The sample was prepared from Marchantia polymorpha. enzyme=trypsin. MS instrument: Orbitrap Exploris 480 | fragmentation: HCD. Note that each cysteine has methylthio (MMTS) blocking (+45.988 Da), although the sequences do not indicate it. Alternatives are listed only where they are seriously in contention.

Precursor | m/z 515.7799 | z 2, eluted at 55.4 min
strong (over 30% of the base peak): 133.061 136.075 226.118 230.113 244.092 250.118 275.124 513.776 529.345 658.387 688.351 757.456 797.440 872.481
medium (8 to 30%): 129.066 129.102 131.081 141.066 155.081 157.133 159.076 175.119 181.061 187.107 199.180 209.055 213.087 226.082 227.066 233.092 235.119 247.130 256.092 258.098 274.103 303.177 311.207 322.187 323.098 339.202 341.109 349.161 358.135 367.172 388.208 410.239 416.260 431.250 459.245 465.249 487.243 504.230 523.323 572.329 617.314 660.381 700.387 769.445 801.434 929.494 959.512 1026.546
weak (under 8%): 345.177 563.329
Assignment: ASDVELLQR [high, 99%]
Modified residues: none; Molecular formula: C43H75N13O16; Matched intensity: 25%; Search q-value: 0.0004; Precursor neutral mass: 1029.545 Da
Marked peaks: 175.119: y1 | 303.177: y2 | 416.260: y3 | 529.345: y4 | 658.387: y5 | 757.456: y6 | 872.481: y7 | 959.512: y8 | 159.076: b2 | 274.103: b3 | 141.066: b2-H2O | 256.092: b3-H2O | 131.081: a2